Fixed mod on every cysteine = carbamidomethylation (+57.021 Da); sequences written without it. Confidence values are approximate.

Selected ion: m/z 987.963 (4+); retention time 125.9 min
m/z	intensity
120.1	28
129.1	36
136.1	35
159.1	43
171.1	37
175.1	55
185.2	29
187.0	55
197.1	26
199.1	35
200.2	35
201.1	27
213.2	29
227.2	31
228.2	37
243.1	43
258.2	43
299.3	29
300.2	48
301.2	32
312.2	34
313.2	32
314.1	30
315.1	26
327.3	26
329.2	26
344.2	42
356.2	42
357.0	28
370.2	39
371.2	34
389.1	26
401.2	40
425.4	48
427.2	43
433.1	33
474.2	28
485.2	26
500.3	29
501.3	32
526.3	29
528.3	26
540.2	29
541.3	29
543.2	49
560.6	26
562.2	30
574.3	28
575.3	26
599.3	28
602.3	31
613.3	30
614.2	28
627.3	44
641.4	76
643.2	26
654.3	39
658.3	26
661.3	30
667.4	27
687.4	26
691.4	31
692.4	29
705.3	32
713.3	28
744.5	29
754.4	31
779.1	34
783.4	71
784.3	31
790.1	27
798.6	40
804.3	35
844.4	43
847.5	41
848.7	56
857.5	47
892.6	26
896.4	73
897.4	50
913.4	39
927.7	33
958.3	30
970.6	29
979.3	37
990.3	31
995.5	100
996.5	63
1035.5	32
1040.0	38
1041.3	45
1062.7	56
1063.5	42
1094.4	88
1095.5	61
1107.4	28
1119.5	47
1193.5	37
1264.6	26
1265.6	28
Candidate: SVNSM(+15.99)GLGMM(+15.99)GGGSLDDALGELETGSADAVVVLENDLHR [uncertain, 50%] or SVNSM(+15.99)GLGM(+15.99)MGGGSLDDALGELETGSADAVVVLENDLHR [uncertain, 45%]
Precursor neutral mass: 3947.823 Da
Matched peaks, taking the likeliest candidate: y8 at 995.5 | y9 at 1094.4 | y7 at 896.4 | y6 at 783.4 | y8+i at 996.5 | y9+i at 1095.5 | y20^2 at 1062.7 | y1 at 175.1 | b2 at 187.0 | y7+i at 897.4 | y3 at 425.4 | y21^2 at 1119.5 | a2 at 159.1 | y5 at 654.3 | y10 at 1193.5 | y2 at 312.2 | b7 at 705.3 | y6+i at 784.3 | y4 at 540.2 | b8-18 at 744.5 | y29^3 at 970.6 | y3^2 at 213.2 | b6-18 at 574.3 | b7-18 at 687.4 | y11 at 1264.6

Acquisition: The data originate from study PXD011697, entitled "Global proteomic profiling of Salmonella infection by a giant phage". In terms of species, the sample is from Salmonella phage SPN3US. Recorded for this sample: material: cells; medium: M9CA medium with glucose. Proteins were digested with trypsin. Instrument = Orbitrap Fusion Lumos. Fragments were measured at unit resolution, so match them within 0.5 m/z.